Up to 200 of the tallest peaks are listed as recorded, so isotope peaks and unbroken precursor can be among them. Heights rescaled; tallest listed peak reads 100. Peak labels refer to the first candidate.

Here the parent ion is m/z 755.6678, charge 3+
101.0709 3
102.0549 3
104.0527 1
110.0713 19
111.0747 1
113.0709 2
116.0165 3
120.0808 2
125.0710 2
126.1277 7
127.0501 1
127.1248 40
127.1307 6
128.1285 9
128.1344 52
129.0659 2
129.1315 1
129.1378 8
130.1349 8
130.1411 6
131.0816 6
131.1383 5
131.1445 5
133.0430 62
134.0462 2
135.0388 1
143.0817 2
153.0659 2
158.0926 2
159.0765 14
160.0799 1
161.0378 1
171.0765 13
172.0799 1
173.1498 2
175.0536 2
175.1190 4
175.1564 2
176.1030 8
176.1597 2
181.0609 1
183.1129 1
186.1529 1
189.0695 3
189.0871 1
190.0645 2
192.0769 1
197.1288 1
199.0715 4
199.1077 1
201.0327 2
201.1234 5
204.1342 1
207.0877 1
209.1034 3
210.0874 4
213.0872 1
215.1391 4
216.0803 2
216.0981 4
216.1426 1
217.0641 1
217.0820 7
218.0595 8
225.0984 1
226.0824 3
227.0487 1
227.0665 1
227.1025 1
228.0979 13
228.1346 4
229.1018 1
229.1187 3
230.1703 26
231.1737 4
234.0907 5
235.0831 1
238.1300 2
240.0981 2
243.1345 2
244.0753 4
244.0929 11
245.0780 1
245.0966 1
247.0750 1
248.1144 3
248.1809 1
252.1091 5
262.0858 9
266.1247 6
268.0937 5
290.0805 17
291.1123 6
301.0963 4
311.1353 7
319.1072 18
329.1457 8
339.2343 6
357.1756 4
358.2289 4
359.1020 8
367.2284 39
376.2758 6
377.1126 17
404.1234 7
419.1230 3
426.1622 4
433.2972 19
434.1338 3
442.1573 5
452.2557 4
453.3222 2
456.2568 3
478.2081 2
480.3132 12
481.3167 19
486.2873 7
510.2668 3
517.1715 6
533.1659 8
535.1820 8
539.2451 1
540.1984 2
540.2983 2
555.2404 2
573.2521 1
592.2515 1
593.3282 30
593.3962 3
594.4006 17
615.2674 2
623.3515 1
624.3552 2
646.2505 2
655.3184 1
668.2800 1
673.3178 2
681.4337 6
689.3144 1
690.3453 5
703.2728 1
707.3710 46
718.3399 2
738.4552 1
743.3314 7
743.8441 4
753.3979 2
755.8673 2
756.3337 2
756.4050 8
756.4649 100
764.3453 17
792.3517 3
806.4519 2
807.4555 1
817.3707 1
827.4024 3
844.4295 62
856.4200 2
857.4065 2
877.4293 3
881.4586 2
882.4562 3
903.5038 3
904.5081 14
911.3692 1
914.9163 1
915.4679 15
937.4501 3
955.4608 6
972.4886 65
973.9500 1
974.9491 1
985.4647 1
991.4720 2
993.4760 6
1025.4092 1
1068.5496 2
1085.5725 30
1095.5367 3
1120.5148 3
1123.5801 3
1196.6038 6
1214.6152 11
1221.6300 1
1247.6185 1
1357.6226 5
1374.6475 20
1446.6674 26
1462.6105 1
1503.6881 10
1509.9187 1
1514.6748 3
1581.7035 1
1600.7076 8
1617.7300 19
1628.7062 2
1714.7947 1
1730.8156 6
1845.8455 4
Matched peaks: y1 +K(tmt) (376.2758) | y2 +G (433.2972) | y3 +C(cam) (593.3282) | y4 +N (707.3710) | y5 +H (844.4295) | y6 +A (915.4679) | y7 +G (972.4886) | y8 +I (1085.5725) | y9 +E (1214.6152) | y10 +C(cam) (1374.6475) | y11 +E (1503.6881) | y12 +N (1617.7300) | y13 +I (1730.8156) | y14 +D (1845.8455) | y15^2 +T (973.9500) | b2 +TG (159.0765) | b3 +C(cam) (319.1072) | b5 +TD (535.1820) | y4-17 (690.3453) | y5-17 (827.4024) | y7-17 (955.4608) | y8-17 (1068.5496) | y9-18 (1196.6038) | y10-17 (1357.6226) | y12-17 (1600.7076) | y13-17^2 (857.4065) | y14-17^2 (914.9163) | b3-18 (301.0963) | b5-18 (517.1715) | a3 (291.1123) | internal-GA-28 (101.0709) | internal-GA (129.0659) | internal-TD-28 (189.0871) | internal-GC(cam)-28 (190.0645) | internal-TD-18 (199.0715) | internal-DI-28 (201.1234) | internal-AH (209.1034) | internal-EI-28 (215.1391) | internal-NE-28 (216.0981) | internal-TD (217.0820) | internal-GC(cam) (218.0595) | internal-NE-18 (226.0824) | internal-IN (228.1346) | internal-DI (229.1187) | internal-C(cam)T-28 (234.0907) | internal-EI (243.1345) | internal-C(cam)T-18 (244.0753) | internal-NE (244.0929) | internal-HN (252.1091) | internal-C(cam)T (262.0858) | internal-GAH (266.1247) | internal-EC(cam) (290.0805) | internal-INE (357.1756) | internal-C(cam)TD-18 (359.1020) | internal-C(cam)TD (377.1126) | internal-NEC(cam) (404.1234) | internal-EC(cam)E (419.1230) | internal-GC(cam)TD (434.1338) | internal-NEC(cam)E (533.1659) | E immonium (102.0549) | H immonium (110.0713) | C(cam) immonium (133.0430) | intact tag (230.1703) | reporter ion (126.1277) | reporter ion (127.1248) | reporter ion (127.1307) | reporter ion (128.1285) | reporter ion (128.1344) | reporter ion (129.1315) | reporter ion (129.1378) | reporter ion (130.1349) | reporter ion (130.1411) | reporter ion (131.1383) | reporter ion (131.1445) | H immonium M+1 (111.0747) | C(cam) immonium M+1 (134.0462) | b2 M+1 (160.0799) | internal-EI-28 M+1 (216.1426) | intact tag M+1 (231.1737) | internal-C(cam)T-18 M+1 (245.0780) | internal-NE M+1 (245.0966)
Sequence: TGC(cam)TDINEC(cam)EIGAHNC(cam)GK(tmt)
Posterior probability: 99%
Could also be: nothing close
Mods: carbamidomethylation on C3, carbamidomethylation on C9, carbamidomethylation on C16 and a TMT 6/10/11-plex tag on K18 | Theoretical neutral mass: 2263.9823 Da | Error: -0.3 ppm | Bonds covered: 16 of 17 | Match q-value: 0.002 | Source protein: Fibrillin-1 (FBN1, P35555) | Residues: 1318-1335 | Species: Homo sapiens | Neutral mass: 2263.982 Da | Order not fixed by the main ion series: T1-G2

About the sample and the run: Sample origin: Homo sapiens. Sample conditions: material: esophageal biopsy; multiplexed: Barrett's esophagus, paired adjacent normal and non-Barrett's control biopsies. Digestion enzyme: trypsin. Instrument: Q Exactive HF-X. Peaks come from MaxQuant's processed lists, in which most multiply charged fragments are given as 1+.